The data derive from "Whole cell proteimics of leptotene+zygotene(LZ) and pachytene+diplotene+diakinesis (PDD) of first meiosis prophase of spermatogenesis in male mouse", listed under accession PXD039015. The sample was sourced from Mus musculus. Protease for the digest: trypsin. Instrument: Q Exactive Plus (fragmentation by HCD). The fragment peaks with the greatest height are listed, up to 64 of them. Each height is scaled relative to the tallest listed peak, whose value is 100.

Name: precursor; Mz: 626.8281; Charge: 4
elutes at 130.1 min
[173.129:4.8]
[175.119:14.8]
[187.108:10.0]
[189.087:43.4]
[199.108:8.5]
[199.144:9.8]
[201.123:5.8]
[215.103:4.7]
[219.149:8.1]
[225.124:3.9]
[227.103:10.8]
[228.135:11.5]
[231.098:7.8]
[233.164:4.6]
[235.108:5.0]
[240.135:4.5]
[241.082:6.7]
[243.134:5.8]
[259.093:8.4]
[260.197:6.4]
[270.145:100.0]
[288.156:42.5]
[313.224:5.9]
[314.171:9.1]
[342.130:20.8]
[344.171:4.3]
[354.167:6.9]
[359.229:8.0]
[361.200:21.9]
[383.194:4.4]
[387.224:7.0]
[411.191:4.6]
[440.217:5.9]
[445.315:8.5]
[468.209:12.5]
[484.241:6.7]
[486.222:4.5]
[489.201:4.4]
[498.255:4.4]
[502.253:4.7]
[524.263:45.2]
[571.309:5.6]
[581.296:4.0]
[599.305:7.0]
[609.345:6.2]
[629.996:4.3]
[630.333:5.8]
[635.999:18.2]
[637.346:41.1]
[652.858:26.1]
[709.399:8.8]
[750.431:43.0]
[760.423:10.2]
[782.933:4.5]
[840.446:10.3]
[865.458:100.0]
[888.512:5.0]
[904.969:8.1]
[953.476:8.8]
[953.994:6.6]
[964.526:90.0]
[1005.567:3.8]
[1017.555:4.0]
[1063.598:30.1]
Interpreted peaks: y2 +LK 260.197, y4 +GK 445.315, y7 +AED 760.423, y8 +K 888.512, y9 +E 1017.555, y11^2+ +SL 609.345, y12^2+ +S 652.858, y13^2+ +L 709.399, y14^2+ +F 782.933, y15^2+ +D 840.446, y16^2+ +E 904.969, y17^3+ +P 635.999, b2 +EE 259.093, b5 +LGG 486.222, b6 +L 599.305, b2-18 241.082, b3-18 354.167, b4-18 411.191, b5-18 468.209, b6-18 581.296, a2 231.098, a6 571.309
Best hit: EELGGLPEDFLSSLEKAEDGKLK, 99%
Calculated monoisotopic mass: 2503.2694 Da
Precursor mass error: +5.6 ppm
Matched intensity: 19%
Backbone bonds with an ion: 14 of 22
Species: Mus musculus
Likely interfering peptide: TSVVDLLYWR (2+, m/z 626.34): y1 175.119, b2 189.087, b3 288.156, y2 361.200, b4 387.224, b5 502.253, y3 524.263, y4 637.346, y5 750.431, y6 865.458, y7 964.526, y8 1063.598